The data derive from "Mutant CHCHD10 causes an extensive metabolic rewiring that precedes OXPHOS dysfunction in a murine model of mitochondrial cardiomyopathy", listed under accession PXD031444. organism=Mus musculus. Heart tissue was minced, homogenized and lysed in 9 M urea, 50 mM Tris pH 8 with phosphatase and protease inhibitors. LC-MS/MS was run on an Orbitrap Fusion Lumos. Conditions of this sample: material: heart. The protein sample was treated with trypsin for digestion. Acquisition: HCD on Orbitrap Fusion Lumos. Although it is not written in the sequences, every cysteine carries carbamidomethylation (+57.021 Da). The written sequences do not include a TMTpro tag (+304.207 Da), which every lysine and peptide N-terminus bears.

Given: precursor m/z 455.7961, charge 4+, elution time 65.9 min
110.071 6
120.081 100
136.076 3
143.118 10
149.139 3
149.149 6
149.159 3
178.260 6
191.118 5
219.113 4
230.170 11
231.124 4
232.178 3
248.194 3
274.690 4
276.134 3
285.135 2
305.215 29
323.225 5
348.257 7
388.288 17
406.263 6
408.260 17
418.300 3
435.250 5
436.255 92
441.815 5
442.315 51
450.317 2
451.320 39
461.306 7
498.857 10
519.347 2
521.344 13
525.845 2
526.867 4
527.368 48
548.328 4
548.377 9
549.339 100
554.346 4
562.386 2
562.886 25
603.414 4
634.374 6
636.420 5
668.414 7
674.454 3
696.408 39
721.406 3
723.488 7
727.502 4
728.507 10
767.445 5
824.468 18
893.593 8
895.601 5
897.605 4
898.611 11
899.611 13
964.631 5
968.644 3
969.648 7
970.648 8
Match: MIFAGIKK
How sure: almost certain, 99%
Modified residues: only the fixed ones
Monoisotopic mass: 1819.1575 Da
Precursor mass error: -1.2 ppm
Share of listed intensity explained: 72%
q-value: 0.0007
Observed mass: 1819.155 Da
Explained peaks: 120.081 = F immonium; 549.339 = b2; 436.255 = b1; 442.315 = y2 2+; 527.368 = y4 2+; 696.408 = b3; 451.320 = y1; 305.215 = intact tag; 562.886 = y5 2+; 824.468 = b5; 408.260 = a1; 521.344 = a2; 498.857 = y3 2+; 668.414 = a3; 636.420 = y6 2+; 767.445 = b4; 191.118 = internal FA-CO; 219.113 = internal FA; 603.414 = internal GIK; 674.454 = internal AGIK; 276.134 = internal FAG